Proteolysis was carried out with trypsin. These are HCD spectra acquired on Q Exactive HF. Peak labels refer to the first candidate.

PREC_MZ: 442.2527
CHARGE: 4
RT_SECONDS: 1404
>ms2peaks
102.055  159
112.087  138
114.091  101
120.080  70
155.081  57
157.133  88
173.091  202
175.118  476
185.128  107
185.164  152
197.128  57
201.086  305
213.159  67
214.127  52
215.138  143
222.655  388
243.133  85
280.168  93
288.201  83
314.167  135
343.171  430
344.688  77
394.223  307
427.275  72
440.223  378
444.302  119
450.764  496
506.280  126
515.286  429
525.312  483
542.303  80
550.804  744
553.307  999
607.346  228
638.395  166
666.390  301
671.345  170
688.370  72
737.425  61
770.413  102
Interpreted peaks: {"175.118": "y1 +R", "444.302": "y3 +IR", "222.655": "y3(2+)", "280.168": "y4(2+) +D", "688.370": "y5 +E", "344.688": "y5(2+)", "394.223": "y6(2+) +V", "450.764": "y7(2+) +L", "515.286": "y8(2+) +E", "550.804": "y9(2+) +A", "607.346": "y10(2+) +L", "214.127": "b1 +[Carbamidomethyl]-R", "343.171": "b2 +E", "440.223": "b3 +P", "553.307": "b4 +L", "666.390": "b5 +L", "737.425": "b6 +A", "427.275": "y3-NH3", "542.303": "y4-NH3", "671.345": "y5-NH3", "770.413": "y6-NH3", "506.280": "y8-H2O(2+)", "525.312": "a4", "638.395": "a5", "157.133": "int(LA-CO)", "173.091": "int(AE-CO)", "185.128": "int(LA)", "185.164": "int(LV-CO)", "201.086": "int(AE)", "213.159": "int(LV)", "215.138": "int(EL-CO)", "243.133": "int(EL)", "314.167": "int(LAE)", "102.055": "E immonium", "112.087": "R-NH3 immonium"}
Putative peptide: [Carbamidomethyl]-REPLLAELVEDIRR
Confidence: very likely
Theoretical neutral mass: 1764.9846 Da; Cleavages seen: 12 of 13; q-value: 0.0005; Neutral mass: 1764.982 Da; Stretches of unproven order: I12-R13